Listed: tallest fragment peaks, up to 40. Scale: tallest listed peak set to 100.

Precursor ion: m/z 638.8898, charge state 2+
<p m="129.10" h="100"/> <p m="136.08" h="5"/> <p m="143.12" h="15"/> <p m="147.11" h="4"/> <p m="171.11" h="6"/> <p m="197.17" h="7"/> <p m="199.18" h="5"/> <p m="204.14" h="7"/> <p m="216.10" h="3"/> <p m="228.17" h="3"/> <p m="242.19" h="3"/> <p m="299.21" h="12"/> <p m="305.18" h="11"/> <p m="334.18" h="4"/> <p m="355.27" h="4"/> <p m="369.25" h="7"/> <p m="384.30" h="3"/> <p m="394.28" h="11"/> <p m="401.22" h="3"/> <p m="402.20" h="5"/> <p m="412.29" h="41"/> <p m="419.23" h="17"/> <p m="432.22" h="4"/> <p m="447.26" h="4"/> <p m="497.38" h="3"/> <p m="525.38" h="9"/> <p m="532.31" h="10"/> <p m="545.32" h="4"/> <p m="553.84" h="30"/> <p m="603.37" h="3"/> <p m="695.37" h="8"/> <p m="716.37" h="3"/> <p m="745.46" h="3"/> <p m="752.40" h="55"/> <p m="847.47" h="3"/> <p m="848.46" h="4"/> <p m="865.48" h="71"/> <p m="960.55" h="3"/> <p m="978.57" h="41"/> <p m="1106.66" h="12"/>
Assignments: y_1 +K = 147.11, y_2 +G = 204.14, y_3 +T = 305.18, y_4 +N = 419.23, y_5 +I = 532.31, y_6 +Y = 695.37, y_7 +G = 752.40, y_8 +L = 865.48, y_9 +I = 978.57, y_10 +K = 1106.66, y_10++ = 553.84, b_1 +[Acetyl]-K = 171.11, b_2 +K = 299.21, b_3 +I = 412.29, b_4 +L = 525.38, b_6 +GY = 745.46, y_1-H2O = 129.10, y_4-H2O = 401.22, y_4-NH3 = 402.20, y_8-H2O = 847.47, y_8-NH3 = 848.46, y_9-H2O = 960.55, y_10-NH3++ = 545.32, b_3-H2O = 394.28, a_1 = 143.12, a_3 = 384.30, a_4 = 497.38, internal NT = 216.10, internal KI = 242.19, internal LGY = 334.18, internal KIL = 355.27, internal ILGY = 447.26, immonium Y = 136.08
Sequences that fit:
1) [Acetyl]-KKILGYINTGK, probability 99%
Modifications: acetylation on the N-terminus; Matched intensity: 94%; Species: Homo sapiens

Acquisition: Source organism: Homo sapiens. Fragmentation type: HCD.